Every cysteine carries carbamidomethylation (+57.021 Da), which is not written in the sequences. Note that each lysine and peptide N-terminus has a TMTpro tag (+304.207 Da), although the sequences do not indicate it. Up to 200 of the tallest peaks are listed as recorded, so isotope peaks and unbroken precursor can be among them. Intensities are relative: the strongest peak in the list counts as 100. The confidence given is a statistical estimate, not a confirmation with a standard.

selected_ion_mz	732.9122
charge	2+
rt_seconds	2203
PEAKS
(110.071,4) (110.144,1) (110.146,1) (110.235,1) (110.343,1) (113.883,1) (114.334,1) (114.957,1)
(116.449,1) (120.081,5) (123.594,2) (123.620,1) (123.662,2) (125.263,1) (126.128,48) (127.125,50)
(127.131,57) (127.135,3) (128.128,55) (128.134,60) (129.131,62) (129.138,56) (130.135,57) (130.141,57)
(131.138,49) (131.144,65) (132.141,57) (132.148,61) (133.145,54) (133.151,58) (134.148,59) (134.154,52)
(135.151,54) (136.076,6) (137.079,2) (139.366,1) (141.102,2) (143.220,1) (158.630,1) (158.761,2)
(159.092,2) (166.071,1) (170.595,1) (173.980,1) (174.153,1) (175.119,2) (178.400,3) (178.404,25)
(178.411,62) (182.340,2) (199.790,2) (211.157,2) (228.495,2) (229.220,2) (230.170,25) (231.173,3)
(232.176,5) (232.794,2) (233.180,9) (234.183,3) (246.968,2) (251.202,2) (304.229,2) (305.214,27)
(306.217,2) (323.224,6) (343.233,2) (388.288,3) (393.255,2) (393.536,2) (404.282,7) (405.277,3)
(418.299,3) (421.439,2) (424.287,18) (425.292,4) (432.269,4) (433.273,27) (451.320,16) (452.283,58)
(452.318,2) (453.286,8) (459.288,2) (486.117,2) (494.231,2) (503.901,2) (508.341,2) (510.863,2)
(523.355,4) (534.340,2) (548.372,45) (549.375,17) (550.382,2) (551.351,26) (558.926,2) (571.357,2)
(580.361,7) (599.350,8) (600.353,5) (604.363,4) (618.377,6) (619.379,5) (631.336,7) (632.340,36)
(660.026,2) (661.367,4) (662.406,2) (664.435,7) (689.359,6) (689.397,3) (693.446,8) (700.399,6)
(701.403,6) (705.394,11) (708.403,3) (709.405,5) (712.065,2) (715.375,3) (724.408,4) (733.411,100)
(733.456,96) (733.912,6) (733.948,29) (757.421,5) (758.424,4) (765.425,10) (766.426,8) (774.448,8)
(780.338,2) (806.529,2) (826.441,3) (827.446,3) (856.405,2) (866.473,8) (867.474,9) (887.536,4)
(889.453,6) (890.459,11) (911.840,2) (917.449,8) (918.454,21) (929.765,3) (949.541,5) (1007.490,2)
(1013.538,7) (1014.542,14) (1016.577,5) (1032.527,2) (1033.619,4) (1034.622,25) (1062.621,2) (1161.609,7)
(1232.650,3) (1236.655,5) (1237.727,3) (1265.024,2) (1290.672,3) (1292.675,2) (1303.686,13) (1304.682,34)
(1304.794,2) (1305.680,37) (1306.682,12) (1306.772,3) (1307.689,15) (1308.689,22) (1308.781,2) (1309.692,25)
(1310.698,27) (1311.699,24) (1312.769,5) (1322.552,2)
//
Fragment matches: 120.08: immonium F, 126.13: reporter, 127.13: reporter, 127.13: reporter, 127.14: reporter, 128.13: reporter, 128.13: reporter, 129.13: reporter, 129.14: reporter, 130.14: reporter, 130.14: reporter, 131.14: reporter, 131.14: reporter, 132.14: reporter, 132.15: reporter, 133.15: reporter, 133.15: reporter, 134.15: reporter, 134.15: reporter, 135.15: reporter, 305.21: intact tag, 306.22: intact tag isotope, 424.29: a1+, 425.29: a1+ isotope, 451.32: y1+, 452.28: b1+, 453.29: b1+ isotope, 548.37: y2+, 549.38: y2+ isotope, 550.38: y2+ 2nd isotope, 571.36: a2+, 599.35: b2+, 600.35: b2+ isotope, 700.40: b3+, 708.40: y3+, 757.42: b4+, 758.42: b4+ isotope, 765.43: y4+, 766.43: y4+ isotope, 866.47: y5+, 867.47: y5+ isotope, 889.45: a5+, 917.45: b5+, 1013.54: y6+
Call: FFTGCPK
Probability: 99%
Modifications: only the fixed ones | Formula: C56[13C]14H107N11[15N]4O16S | Error: +0.4 ppm | Bonds covered: 6 of 6 | Protein match: T-complex protein 1 subunit eta (CCT7, Q99832) | Residues: 360-366 | Species: Homo sapiens | Specificity: one end was not made by the enzyme | Stretches of unproven order: none

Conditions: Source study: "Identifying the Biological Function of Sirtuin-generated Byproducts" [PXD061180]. The sample material stems from Homo sapiens. The protease here was trypsin. Instrument = Orbitrap Fusion Lumos; fragmentation = HCD.